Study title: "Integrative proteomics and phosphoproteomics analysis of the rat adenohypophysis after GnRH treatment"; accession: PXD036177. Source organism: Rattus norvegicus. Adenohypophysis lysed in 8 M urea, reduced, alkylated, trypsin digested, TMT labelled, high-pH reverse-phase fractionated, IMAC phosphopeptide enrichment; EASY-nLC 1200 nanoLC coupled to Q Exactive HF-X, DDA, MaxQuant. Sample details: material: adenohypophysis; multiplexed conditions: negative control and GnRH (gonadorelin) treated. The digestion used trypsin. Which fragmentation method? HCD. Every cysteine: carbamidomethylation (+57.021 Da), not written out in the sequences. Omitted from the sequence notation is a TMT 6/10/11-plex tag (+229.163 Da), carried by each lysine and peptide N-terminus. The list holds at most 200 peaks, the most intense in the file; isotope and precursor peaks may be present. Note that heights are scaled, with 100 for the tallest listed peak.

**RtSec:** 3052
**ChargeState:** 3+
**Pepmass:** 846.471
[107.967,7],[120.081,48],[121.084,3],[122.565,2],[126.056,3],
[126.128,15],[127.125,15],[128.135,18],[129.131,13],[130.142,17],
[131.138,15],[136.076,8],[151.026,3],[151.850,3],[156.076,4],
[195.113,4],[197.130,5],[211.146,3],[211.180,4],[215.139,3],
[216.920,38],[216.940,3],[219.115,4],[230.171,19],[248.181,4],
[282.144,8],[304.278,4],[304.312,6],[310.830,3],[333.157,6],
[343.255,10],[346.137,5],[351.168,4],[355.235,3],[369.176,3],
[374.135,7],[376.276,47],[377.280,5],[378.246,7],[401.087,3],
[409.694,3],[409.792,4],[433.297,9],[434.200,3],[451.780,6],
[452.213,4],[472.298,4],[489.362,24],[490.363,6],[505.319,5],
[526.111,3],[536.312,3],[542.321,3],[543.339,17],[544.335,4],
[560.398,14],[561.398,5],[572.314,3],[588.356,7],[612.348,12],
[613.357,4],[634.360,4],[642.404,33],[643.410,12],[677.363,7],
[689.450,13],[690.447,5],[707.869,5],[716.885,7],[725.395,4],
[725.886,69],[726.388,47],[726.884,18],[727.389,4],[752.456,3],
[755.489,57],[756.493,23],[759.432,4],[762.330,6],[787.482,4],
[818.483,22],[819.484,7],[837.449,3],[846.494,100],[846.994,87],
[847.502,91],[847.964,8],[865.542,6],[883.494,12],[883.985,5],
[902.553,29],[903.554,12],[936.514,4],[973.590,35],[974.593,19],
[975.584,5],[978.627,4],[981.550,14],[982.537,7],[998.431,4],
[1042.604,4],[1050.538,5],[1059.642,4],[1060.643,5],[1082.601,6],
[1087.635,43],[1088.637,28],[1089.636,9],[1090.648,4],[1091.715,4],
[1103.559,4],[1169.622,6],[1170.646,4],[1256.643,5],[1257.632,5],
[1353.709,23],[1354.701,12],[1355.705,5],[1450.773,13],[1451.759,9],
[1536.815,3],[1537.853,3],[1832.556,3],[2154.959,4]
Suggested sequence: IAEVLFANPPSSTYEEALK 99%
Modifications: only the fixed ones
Molecular formula: C111[13C]8H187N23[15N]2O35
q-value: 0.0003
Species: Rattus norvegicus
Measured neutral mass: 2536.391 Da
Fragment matches: 376.276 y(1), 489.362 y(2), 560.398 y(3), 689.450 y(4), 818.483 y(5), 981.550 y(6), 1082.601 y(7), 1169.622 y(8), 1256.643 y(9), 1353.709 y(10), 677.363 y(10)²⁺, 1450.773 y(11), 725.886 y(11)²⁺, 343.255 b(1), 543.339 b(3), 642.404 b(4), 755.489 b(5), 902.553 b(6), 973.590 b(7), 1087.635 b(8), 716.885 y(11)-H2O²⁺, 1059.642 a(8), 195.113 internal-PP, 219.115 internal-FA, 282.144 internal-PPS, 333.157 internal-FAN, 369.176 internal-PPSS, 120.081 imm. F, 136.076 imm. Y, 230.171 whole tag, 126.128 reporter, 127.125 reporter, 128.135 reporter, 129.131 reporter, 130.142 reporter, 131.138 reporter, 121.084 imm. F iso1, 377.280 y(1) iso1, 490.363 y(2) iso1, 561.398 y(3) iso1, 643.410 b(4) iso1, 690.447 y(4) iso1, 726.388 y(11)²⁺ iso1, 726.884 y(11)²⁺ iso2, 727.389 y(11)²⁺ iso3, 756.493 b(5) iso1, 819.484 y(5) iso1, 903.554 b(6) iso1, 974.593 b(7) iso1, 1060.643 a(8) iso1, 1088.637 b(8) iso1, 1089.636 b(8) iso2, 1090.648 b(8) iso3, 1354.701 y(10) iso1, 1355.705 y(10) iso2